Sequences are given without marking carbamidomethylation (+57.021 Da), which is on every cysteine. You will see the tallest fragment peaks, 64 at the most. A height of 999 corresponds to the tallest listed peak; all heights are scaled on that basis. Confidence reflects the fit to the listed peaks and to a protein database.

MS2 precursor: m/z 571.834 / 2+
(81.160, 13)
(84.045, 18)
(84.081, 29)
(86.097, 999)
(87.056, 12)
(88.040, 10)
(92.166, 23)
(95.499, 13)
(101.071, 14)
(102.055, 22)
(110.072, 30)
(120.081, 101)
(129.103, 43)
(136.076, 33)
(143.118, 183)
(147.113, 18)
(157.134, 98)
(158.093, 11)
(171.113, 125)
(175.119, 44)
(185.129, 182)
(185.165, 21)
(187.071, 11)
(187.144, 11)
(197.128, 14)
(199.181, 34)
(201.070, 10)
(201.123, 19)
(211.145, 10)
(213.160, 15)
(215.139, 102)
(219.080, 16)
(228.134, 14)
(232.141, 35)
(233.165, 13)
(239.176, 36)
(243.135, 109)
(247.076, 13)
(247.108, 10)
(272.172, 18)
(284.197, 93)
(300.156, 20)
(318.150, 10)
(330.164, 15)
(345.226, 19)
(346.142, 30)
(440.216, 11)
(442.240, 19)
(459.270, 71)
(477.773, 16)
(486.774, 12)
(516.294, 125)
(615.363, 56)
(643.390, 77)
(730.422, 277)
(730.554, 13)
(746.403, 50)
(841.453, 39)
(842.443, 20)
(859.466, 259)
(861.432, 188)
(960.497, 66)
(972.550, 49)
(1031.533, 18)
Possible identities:
  GLIESALNLGR (prob. 0.99)
Molecular formula: C49H87N15O16; Cleavages seen: 8 of 10; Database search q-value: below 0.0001; Order not fixed by the main ion series: G1-L2, A6-L7
Identified fragments:
(81.160, 13) [unknown]
(84.045, 18) [Imm-E-H2O]
(84.081, 29) [unknown]
(86.097, 999) [Imm-L/I]
(87.056, 12) [Imm-N]
(88.040, 10) [unknown]
(92.166, 23) [unknown]
(95.499, 13) [unknown]
(101.071, 14) [unknown]
(102.055, 22) [Imm-E]
(110.072, 30) [unknown]
(120.081, 101) [unknown]
(129.103, 43) [unknown]
(136.076, 33) [unknown]
(143.118, 183) [a2]
(147.113, 18) [unknown]
(157.134, 98) [int(AL-CO)]
(158.093, 11) [y1-NH3]
(171.113, 125) [b2]
(175.119, 44) [y1]
(185.129, 182) [int(AL)]
(185.165, 21) [unknown]
(187.071, 11) [unknown]
(187.144, 11) [unknown]
(197.128, 14) [unknown]
(199.181, 34) [unknown]
(201.070, 10) [unknown]
(201.123, 19) [unknown]
(211.145, 10) [unknown]
(213.160, 15) [unknown]
(215.139, 102) [int(IE-CO)]
(219.080, 16) [unknown]
(228.134, 14) [int(LN)]
(232.141, 35) [y2]
(233.165, 13) [unknown]
(239.176, 36) [unknown]
(243.135, 109) [int(IE)]
(247.076, 13) [unknown]
(247.108, 10) [unknown]
(272.172, 18) [unknown]
(284.197, 93) [b3]
(300.156, 20) [unknown]
(318.150, 10) [unknown]
(330.164, 15) [int(IES)]
(345.226, 19) [y3]
(346.142, 30) [unknown]
(440.216, 11) [unknown]
(442.240, 19) [y4-NH3]
(459.270, 71) [y4]
(477.773, 16) [y9-H2O 2+]
(486.774, 12) [y9 2+]
(516.294, 125) [unknown]
(615.363, 56) [unknown]
(643.390, 77) [y6]
(730.422, 277) [y7]
(730.554, 13) [unknown]
(746.403, 50) [unknown]
(841.453, 39) [y8-H2O]
(842.443, 20) [y8-NH3]
(859.466, 259) [y8]
(861.432, 188) [unknown]
(960.497, 66) [unknown]
(972.550, 49) [y9]
(1031.533, 18) [unknown]

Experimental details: Sample from Mus musculus. Experimental condition: material: brain tryptic digest; dose: 100 ng peptide injected. Protease used: trypsin. The fragmentation method was HCD, and the measurements were made on Q Exactive.